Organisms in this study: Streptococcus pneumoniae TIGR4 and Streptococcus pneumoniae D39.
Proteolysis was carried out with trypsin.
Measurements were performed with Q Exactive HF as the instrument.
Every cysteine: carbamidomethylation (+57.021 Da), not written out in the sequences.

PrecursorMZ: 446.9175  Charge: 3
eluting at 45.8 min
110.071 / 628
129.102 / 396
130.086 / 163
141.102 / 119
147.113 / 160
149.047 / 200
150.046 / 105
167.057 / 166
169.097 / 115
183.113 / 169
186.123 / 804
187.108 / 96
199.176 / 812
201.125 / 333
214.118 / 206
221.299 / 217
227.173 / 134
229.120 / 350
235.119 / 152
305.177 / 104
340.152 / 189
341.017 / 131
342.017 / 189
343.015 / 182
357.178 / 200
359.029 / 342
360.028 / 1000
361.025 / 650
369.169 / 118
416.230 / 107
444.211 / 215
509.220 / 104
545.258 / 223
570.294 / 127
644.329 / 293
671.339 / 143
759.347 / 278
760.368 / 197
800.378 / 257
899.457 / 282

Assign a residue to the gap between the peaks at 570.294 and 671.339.
Subtraction gives 101.045, which matches the residue mass of threonine (T) (101.048).

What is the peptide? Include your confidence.
LINVVETHQTGK - confident

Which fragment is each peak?
imm H 110.071
y1-H2O 129.102
y1-NH3 130.086
y1 147.113
y2-H2O 186.123
y2-NH3 187.108
a2 199.176
b2 227.173
y3 305.177
y5 570.294
y6 671.339
y7 800.378
y8 899.457

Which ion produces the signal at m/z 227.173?
m/z 227.173 is due to b2, that is, the first 2 residues (LI), charge 1+.